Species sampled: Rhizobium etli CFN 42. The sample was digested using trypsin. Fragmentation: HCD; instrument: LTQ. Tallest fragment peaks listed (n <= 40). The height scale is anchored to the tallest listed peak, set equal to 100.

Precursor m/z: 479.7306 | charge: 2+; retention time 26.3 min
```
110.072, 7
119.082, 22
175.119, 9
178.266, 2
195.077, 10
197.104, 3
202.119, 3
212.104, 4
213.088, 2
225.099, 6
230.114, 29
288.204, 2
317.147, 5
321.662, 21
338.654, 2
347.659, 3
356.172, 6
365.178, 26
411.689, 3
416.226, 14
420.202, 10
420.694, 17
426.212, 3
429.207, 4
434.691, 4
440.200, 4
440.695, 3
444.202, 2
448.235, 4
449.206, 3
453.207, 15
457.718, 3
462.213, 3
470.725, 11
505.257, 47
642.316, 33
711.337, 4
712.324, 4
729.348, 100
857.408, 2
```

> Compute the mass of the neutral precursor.
In daltons, 957.447, from (m/z − 1.00728) × 2.

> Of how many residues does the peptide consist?
Residue count: 8.

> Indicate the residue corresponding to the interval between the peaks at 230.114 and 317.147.
Between the peaks lies a gap of 87.033, matching serine (S), for which the residue mass is 87.032.

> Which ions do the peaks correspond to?
175.12: y1 +R; 288.20: y2 +I; 448.24: y3 +C(+57.02); 505.26: y4 +G; 642.32: y5 +H; 321.66: y5++; 729.35: y6 +S; 365.18: y6++; 857.41: y7 +Q; 429.21: y7++; 230.11: b2 +TQ; 317.15: b3 +S; 711.34: y6-H2O; 712.32: y6-NH3; 356.17: y6-H2O++; 420.20: y7-H2O++; 420.69: y7-NH3++; 212.10: b2-H2O; 213.09: b2-NH3; 202.12: a2; 470.73: parent-H2O++; 197.10: internal SH-CO; 225.10: internal SH; 110.07: immonium H

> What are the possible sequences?
TQSHGC(+57.02)IR, probability 0.99

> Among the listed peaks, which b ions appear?
b2 and b3.

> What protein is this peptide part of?
Hypothetical conserved protein (RHE_CH02882, Q2K686), residues 436 to 443.

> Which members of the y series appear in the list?
y1, y2, y3, y4, y5, y6 and y7.

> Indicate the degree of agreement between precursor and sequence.
The m/z should be 479.7298 in theory, so the error is +1.7 ppm.